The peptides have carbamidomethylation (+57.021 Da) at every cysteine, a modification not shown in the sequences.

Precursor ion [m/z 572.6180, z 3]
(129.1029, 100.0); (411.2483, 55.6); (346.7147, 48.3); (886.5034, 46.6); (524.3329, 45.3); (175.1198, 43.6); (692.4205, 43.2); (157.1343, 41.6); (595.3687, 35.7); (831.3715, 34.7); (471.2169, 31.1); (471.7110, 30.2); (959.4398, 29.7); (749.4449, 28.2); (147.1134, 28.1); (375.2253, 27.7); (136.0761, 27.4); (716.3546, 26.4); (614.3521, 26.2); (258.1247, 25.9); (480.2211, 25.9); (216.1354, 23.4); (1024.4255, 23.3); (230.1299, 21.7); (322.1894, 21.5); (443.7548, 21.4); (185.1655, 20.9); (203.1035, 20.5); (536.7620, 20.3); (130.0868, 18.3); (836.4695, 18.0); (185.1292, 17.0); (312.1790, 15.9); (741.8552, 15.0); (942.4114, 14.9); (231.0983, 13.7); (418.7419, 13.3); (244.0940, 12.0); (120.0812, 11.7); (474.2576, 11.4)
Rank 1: SKQEYDESGPAIVHR, probability 98%
Mods: none | Monoisotopic mass: 1714.8275 Da | Mass error: +2.7 ppm | Matched intensity: 47% | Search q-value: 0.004 | Neutral mass: 1714.832 Da
Ion assignments: 136.08 (immonium Y), 157.13 (internal-AI-CO), 175.12 (y1+), 185.13 (internal-AI), 216.14 (b2+), 312.18 (y2+), 346.71 (y6++), 375.23 (y7++), 411.25 (y3+), 418.74 (y8++), 474.26 (y9-H2O++), 524.33 (y4+), 595.37 (y5+), 692.42 (y6+), 741.86 (y13-H2O++), 749.44 (y7+), 836.47 (y8+), 1024.43 (b9+)

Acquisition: Proteolysis was carried out with trypsin. These are HCD spectra acquired on Q Exactive.